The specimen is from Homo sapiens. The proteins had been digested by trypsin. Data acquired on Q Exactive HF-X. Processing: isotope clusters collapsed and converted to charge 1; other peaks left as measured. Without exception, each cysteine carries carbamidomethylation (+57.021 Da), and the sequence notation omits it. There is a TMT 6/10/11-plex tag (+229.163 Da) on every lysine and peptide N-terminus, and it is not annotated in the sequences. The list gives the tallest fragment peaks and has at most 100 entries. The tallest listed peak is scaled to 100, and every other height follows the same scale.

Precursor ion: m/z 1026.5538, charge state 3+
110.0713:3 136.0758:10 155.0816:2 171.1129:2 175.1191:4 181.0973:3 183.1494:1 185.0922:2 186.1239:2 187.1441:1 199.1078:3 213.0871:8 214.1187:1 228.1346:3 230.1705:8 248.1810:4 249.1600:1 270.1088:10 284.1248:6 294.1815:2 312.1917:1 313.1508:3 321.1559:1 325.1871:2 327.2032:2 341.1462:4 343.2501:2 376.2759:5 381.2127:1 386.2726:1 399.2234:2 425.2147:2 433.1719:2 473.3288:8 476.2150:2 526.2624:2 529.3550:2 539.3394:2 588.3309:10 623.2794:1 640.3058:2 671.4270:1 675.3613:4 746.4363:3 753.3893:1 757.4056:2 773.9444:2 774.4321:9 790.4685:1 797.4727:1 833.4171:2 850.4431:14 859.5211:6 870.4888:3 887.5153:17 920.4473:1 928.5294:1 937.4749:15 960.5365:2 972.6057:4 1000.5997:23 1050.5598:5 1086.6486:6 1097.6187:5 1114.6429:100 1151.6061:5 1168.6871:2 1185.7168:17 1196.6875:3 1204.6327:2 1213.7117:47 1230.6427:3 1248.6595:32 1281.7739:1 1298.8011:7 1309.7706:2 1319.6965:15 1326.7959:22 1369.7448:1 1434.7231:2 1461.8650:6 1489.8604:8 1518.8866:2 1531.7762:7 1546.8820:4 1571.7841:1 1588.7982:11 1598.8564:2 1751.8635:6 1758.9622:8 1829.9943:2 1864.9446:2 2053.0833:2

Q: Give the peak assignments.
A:
m/z 175.1191: y1 +R
m/z 425.2147: y3 +SY
m/z 526.2624: y4 +T
m/z 640.3058: y5 +N
m/z 753.3893: y6 +L
m/z 850.4431: y7 +P
m/z 937.4749: y8 +S
m/z 1050.5598: y9 +I
m/z 1151.6061: y10 +T
m/z 1248.6595: y11 +P
m/z 1319.6965: y12 +A
m/z 1434.7231: y13 +D
m/z 1531.7762: y14 +P
m/z 1588.7982: y15 +G
m/z 1751.8635: y16 +Y
m/z 1864.9446: y17 +L
m/z 386.2726: b1 +R
m/z 588.3309: b3 +SD
m/z 675.3613: b4 +S
m/z 774.4321: b5 +V
m/z 887.5153: b6 +I
m/z 1000.5997: b7 +L
m/z 1114.6429: b8 +N
m/z 1213.7117: b9 +V
m/z 1326.7959: b10 +L
m/z 1489.8604: b11 +Y
m/z 1546.8820: b12 +G
m/z 773.9444: b12++
m/z 1758.9622: b14 +PD
m/z 1829.9943: b15 +A
m/z 321.1559: y2-NH3
m/z 623.2794: y5-NH3
m/z 833.4171: y7-NH3
m/z 920.4473: y8-NH3
m/z 1230.6427: y11-H2O
m/z 1571.7841: y15-NH3
m/z 757.4056: b5-NH3
m/z 870.4888: b6-NH3
m/z 1097.6187: b8-NH3
m/z 1196.6875: b9-NH3
m/z 1309.7706: b10-NH3
m/z 746.4363: a5
m/z 859.5211: a6
m/z 972.6057: a7
m/z 1086.6486: a8
m/z 1185.7168: a9
m/z 1298.8011: a10
m/z 1461.8650: a11
m/z 1518.8866: a12
m/z 155.0816: internal-GP
m/z 171.1129: internal-PT-CO
m/z 181.0973: internal-PT-H2O
m/z 185.0922: internal-SP
m/z 186.1239: internal-NV-CO
m/z 199.1078: internal-PT
m/z 213.0871: internal-PD
m/z 214.1187: internal-NV
m/z 228.1346: internal-LN
m/z 270.1088: internal-GPD
m/z 284.1248: internal-PDA
m/z 294.1815: internal-PTI-H2O
m/z 312.1917: internal-PTI
m/z 325.1871: internal-PLN
m/z 327.2032: internal-LNV
m/z 341.1462: internal-GPDA
m/z 399.2234: internal-PTIS
m/z 433.1719: internal-YGPD
m/z 136.0758: imm(Y)
m/z 230.1705: tag ion

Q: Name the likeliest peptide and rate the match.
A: RSDSVILNVLYGPDAPTISPLNTSYR
Posterior probability: 0.99
Could also be: -

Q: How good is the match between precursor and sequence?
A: Taking 1026.5538 as the calculated m/z, the error equals 0.0 ppm.